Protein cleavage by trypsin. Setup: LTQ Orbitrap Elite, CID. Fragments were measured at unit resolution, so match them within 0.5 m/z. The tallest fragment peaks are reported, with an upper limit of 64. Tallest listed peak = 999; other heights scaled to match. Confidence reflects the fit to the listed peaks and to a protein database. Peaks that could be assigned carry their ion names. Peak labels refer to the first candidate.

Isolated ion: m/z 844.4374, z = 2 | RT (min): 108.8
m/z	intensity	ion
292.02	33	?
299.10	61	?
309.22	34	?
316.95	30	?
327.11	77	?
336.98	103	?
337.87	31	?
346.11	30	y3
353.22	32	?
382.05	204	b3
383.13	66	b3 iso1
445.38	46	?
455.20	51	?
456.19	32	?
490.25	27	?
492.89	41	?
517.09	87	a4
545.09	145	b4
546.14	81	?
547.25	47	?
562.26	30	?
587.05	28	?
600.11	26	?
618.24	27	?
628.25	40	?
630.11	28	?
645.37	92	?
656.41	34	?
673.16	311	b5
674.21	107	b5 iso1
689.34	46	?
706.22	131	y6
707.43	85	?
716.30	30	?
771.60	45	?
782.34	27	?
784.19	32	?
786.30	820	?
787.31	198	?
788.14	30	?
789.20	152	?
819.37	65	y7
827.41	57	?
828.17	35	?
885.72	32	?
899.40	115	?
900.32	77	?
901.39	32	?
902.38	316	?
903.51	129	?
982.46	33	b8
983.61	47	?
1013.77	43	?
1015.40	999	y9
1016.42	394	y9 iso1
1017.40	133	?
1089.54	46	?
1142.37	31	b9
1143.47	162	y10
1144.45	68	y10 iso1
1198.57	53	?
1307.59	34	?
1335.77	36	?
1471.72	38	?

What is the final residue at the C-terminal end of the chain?
K, lysine.

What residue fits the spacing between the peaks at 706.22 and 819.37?
The observed gap, 113.15, agrees with the residue mass of leucine or isoleucine (L/I), 113.08.

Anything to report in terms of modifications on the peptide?
Yes (carbamidomethylation on C9).

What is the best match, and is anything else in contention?
AFYYQPVLC(+57.02)TVQAK [99%]

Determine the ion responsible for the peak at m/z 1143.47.
The signal at m/z 1143.47 is annotated y10: the last 10 residues (QPVLCTVQAK), charge 1+.